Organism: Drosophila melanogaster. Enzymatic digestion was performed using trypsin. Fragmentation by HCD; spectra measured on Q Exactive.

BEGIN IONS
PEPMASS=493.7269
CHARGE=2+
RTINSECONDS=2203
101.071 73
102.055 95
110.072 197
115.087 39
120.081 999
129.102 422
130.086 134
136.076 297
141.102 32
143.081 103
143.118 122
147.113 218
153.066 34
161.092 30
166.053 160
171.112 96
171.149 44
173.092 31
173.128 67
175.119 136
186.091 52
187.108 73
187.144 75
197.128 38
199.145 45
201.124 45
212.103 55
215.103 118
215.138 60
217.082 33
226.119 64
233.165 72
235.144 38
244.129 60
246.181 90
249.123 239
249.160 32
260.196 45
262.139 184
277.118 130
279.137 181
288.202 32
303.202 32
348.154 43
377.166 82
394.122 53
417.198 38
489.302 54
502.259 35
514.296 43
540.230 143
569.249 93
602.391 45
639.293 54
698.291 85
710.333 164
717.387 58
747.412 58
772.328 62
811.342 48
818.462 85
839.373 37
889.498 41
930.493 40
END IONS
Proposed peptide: FEAVYDDK
P(correct): 99%
PTMs: none
Calculated monoisotopic mass: 985.4393 Da
Precursor mass error: -0.0 ppm
Explained intensity: 55%
Bonds covered: 7 of 7
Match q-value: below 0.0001
Protein: Nucleolar protein 14 homolog (l(3)07882, Q9VEJ2)
Position in protein: 763-770
Stretches of unproven order: none
Peak identities: 120.081 = immonium F, 129.102 = y1-H2O, 136.076 = immonium Y, 249.123 = a2, 147.113 = y1, 262.139 = y2, 710.333 = y6, 540.230 = y4, 130.086 = y1-NH3, 277.118 = b2, 143.118 = int(AV-CO), 171.112 = int(AV), 102.055 = immonium E, 377.166 = y3, 244.129 = y2-H2O, 639.293 = y5, 394.122 = int(YDD), 348.154 = b3, 839.373 = y7